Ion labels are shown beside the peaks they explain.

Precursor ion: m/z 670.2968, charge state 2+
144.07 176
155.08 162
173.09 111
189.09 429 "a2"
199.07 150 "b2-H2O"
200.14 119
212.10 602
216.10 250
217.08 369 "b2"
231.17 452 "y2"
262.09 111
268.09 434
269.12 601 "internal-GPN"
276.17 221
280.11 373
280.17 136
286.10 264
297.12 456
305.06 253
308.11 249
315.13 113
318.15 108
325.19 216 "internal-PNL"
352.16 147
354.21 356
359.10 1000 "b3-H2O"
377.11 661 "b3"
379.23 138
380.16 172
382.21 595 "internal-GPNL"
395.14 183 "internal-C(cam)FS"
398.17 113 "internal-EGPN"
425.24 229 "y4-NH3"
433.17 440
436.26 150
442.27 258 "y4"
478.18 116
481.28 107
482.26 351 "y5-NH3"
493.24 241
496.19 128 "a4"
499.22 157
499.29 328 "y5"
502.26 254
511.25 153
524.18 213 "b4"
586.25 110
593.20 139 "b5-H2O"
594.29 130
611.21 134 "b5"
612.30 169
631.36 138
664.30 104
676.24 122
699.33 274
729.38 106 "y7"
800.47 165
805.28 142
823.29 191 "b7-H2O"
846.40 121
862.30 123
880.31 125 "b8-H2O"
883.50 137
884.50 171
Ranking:
* DTC(cam)FSTEGPNLV	0.99
Monoisotopic mass: 1338.5762 Da | Bond coverage: 7 of 11 | Protein match: Albumin (Alb, P07724) | Location: 589-600 | Organism: Mus musculus | Observed mass: 1338.579 Da | Cleavage: one end was not made by the enzyme | Order taken from the database: D1-T2, T6-E7, P9-N10, L11-V12

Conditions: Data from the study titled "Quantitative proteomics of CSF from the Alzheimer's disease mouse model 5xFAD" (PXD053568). The analysed material came from Mus musculus. Sample conditions: material: cerebrospinal fluid. The proteins were cleaved with trypsin. Instrument = Q Exactive HF; fragmentation = HCD.